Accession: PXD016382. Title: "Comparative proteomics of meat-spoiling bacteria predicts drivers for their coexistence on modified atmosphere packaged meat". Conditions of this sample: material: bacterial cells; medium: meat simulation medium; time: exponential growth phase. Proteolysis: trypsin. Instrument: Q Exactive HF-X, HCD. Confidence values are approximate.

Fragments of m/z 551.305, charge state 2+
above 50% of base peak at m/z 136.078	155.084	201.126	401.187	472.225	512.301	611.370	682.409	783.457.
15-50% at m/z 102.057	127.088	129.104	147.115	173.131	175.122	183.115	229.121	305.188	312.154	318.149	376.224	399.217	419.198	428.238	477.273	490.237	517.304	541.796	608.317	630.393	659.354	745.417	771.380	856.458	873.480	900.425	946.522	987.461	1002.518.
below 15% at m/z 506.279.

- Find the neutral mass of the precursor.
  Mass (neutral) 1100.595 Da, computed as (m/z − 1.00728) × 2.

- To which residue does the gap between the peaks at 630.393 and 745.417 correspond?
  Taking the difference yields 115.024, in agreement with aspartate (D), residue mass 115.027.

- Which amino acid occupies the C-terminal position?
  Lysine (K).

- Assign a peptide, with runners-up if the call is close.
  1) VEQDIEQIK [90%]

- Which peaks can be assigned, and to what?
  {"147.12": "y1", "517.30": "y4", "630.39": "y5", "745.42": "y6", "873.48": "y7", "1002.52": "y8", "229.12": "b2", "129.10": "y1-H2O", "856.46": "y7-NH3", "428.24": "y7-H2O^2", "201.13": "a2", "102.06": "imm. E"}
Another precursor seems to contribute: LSEYMTATGK [z=2] - y3 305.19, y4 376.22, y5 477.27, y6 608.32, y7 771.38, y8 900.43, y9 987.46